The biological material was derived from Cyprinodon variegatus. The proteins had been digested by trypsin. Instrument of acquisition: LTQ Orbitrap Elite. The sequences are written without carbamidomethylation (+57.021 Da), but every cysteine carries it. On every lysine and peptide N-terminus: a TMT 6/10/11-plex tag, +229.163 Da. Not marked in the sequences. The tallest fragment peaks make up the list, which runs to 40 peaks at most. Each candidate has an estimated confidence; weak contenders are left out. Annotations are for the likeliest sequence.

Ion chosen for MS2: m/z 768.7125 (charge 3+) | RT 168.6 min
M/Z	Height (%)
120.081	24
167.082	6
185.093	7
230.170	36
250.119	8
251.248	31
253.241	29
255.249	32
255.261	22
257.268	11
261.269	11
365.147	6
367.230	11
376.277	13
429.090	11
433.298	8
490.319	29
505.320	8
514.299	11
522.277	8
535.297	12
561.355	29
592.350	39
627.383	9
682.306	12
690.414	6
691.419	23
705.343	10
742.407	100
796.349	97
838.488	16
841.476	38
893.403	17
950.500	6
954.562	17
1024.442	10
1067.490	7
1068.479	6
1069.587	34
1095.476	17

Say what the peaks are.
376.28 = y1 +K | 433.30 = y2 +G | 490.32 = y3 +G | 561.36 = y4 +A | 522.28 = b2 +YE | 682.31 = b3 +C | 796.35 = b4 +N | 893.40 = b5 +P | 1024.44 = b6 +M | 1095.48 = b7 +A | 1067.49 = a7 | 120.08 = Imm-F | 230.17 = cleaved tag

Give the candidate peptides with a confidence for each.
YECNPMAFIMEQAGGK
Reliability: very strong, 99%

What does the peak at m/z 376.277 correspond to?
The m/z 376.277 peak is y1, meaning the last residue (K), charge 1+.

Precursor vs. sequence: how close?
The calculated m/z comes out at 768.7124, for an error of +0.1 ppm.

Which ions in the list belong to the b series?
b2, b3, b4, b5, b6 and b7.

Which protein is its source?
Fructose-1,6-bisphosphatase 1 (A0A3Q2C6C7), residues 303 to 318 (other genes whose proteins hold it: 1).